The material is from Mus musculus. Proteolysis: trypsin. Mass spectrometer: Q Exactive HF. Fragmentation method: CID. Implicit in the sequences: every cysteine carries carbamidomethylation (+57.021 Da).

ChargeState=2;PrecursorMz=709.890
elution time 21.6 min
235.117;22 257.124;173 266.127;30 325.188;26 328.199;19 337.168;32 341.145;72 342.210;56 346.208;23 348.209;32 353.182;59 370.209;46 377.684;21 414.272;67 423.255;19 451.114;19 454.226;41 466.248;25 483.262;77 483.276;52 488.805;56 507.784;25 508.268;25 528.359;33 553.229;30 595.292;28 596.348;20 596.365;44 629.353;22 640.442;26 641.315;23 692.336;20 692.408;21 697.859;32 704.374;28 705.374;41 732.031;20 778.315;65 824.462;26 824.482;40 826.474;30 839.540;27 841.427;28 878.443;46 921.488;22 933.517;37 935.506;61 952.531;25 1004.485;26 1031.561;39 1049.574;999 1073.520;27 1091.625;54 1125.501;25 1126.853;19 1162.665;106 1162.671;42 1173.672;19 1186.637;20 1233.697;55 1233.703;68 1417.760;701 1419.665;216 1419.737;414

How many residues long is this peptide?
13 amino acid residues.

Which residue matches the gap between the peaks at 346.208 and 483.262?
That is a gap of 137.054, so it matches histidine (H) (residue mass 137.059).

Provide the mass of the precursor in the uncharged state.
Neutral mass: 1417.765 Da; formula: (m/z − 1.00728) × 2.

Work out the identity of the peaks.
y(3) +QAK 346.208, y(4) +H 483.262, y(5) +L 596.348, y(7) +DL 824.462, y(8) +Q 952.531, y(9) +P 1049.574, y(10) +L 1162.665, y(11) +A 1233.697, b(3) +GQA 257.124, b(4) +L 370.209, y(3)-H2O 328.199, y(6)-NH3 692.408, y(9)-H2O 1031.561, b(4)-NH3 353.182, b(7)-H2O 692.336, int(PQD) 341.145, int(LPQD) 454.226, int(PQDLLH) 704.374

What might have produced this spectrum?
GQALPQDLLHQAK
How sure: 99%

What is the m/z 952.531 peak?
The signal at m/z 952.531 corresponds to y(8), namely the last 8 residues (QDLLHQAK), charge 1+.

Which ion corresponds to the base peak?
The peak at m/z 1049.574 belongs to y(9), i.e. the last 9 residues (PQDLLHQAK), charge 1+.